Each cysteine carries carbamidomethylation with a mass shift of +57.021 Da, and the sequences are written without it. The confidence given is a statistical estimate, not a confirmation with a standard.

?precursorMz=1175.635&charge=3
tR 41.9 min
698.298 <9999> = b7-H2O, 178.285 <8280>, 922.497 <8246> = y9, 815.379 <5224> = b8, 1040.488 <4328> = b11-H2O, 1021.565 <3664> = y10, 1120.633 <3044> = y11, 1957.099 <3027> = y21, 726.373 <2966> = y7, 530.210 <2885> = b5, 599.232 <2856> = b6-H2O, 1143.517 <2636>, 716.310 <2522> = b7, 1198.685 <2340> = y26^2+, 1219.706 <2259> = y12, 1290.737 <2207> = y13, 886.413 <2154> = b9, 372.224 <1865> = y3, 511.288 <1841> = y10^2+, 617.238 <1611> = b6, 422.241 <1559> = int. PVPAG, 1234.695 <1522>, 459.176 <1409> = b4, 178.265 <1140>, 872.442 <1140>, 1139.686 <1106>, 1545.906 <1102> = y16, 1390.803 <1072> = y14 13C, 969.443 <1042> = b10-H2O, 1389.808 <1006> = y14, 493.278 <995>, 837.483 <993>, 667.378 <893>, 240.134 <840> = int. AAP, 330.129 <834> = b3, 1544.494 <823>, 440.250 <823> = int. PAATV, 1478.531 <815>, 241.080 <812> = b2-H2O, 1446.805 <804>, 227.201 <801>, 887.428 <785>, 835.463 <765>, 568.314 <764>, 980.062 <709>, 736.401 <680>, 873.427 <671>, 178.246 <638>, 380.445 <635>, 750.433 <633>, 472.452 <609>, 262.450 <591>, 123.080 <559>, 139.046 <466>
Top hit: [Acetyl]-SEAEASVVATAAPAATVPATAAGVVAVVVPVPAGEPQK, probability 90%
Calculated monoisotopic mass: 3523.8774 Da | Matched intensity: 71% | Bonds covered: 18 of 37 | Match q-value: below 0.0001 | Organism: Mus musculus | Measured neutral mass: 3523.883 Da

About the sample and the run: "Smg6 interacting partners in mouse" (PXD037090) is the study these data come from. Derived from Mus musculus. Recorded for this sample: material: chromatoid body from testis; genotype: control (Smg6 floxed, Ngn3-Cre negative); extract: DDX4 immunoprecipitation (chromatoid body isolation). The enzyme used for digestion was trypsin. Instrument: LTQ Orbitrap Elite; fragmentation: HCD.